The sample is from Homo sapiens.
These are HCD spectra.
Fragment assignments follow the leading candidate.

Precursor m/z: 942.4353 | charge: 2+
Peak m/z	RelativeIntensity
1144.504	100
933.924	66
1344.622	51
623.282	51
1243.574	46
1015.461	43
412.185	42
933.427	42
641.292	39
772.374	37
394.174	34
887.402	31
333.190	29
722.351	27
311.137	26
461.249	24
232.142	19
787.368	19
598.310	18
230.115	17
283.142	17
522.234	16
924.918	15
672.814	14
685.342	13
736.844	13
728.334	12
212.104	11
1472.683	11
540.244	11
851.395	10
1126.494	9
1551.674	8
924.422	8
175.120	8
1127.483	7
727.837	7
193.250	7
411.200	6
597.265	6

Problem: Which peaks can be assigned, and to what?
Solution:
y1	175.120
a3	212.104
int(TQ)	230.115
y2	232.142
a4	283.142
b4	311.137
y3	333.190
b5-18	394.174
b5	412.185
y4	461.249
b6-18	522.234
b6	540.244
y5	598.310
b7-18	623.282
b7	641.292
y12^2	672.814
y6	685.342
b8-18	722.351
y13-18^2	727.837
y13-17^2	728.334
y13^2	736.844
y7	772.374
y14^2	787.368
y16^2	851.395
y8	887.402
p-18^2	933.427
p-17^2	933.924
y9	1015.461
y10-18	1126.494
y10-17	1127.483
y10	1144.504
y11	1243.574
y12	1344.622
y13	1472.683
b15	1551.674

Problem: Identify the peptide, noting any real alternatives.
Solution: [Gln->pyro-Glu]-QAGATQTVEQDSSHQTGR (very strong, 99%)